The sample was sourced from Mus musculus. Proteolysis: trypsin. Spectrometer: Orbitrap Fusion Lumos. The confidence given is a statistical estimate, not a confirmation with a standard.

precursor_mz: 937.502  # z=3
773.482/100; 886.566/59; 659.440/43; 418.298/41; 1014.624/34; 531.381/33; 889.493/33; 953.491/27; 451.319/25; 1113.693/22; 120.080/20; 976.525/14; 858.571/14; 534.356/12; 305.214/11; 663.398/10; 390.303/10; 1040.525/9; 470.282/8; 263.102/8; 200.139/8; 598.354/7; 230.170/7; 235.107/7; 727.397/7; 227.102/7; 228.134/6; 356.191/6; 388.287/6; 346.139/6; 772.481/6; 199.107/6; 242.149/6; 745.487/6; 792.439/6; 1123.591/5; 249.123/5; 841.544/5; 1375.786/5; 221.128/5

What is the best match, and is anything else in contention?
#1 (tmtpro)-ILQNIQVFDFTFSPEEM(ox)K(tmtpro) [very strong, 99%]

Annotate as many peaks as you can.
b(4) 773.482, b(5) 886.566, b(3) 659.440, b(1) 418.298, b(6) 1014.624, b(2) 531.381, y(5)-CH4SO 889.493, y(5) 953.491, y(1) 451.319, b(7) 1113.693, imm. F 120.080, y(6)-CH4SO 976.525, a(5) 858.571, y(2)-CH4SO 534.356, cleaved tag 305.214, y(3)-CH4SO 663.398, a(1) 390.303, y(6) 1040.525, int. FD 263.102, int. NI-CO 200.139, y(2) 598.354, int. FS 235.107, y(3) 727.397, int. PE 227.102, int. NI 228.134, int. LQN 356.191, int. PE-CO 199.107, int. LQ 242.149, a(4) 745.487, y(4)-CH4SO 792.439, y(7)-CH4SO 1123.591, int. FT 249.123, b(9) 1375.786, int. FT-CO 221.128

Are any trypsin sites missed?
It has none.

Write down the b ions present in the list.
b1, b2, b3, b4, b5, b6, b7 and b9.

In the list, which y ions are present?
y1, y2, y3, y5 and y6.

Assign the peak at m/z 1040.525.
Peak at m/z 1040.525, assigned y(6): the last 6 residues (SPEEMK), charge 1+.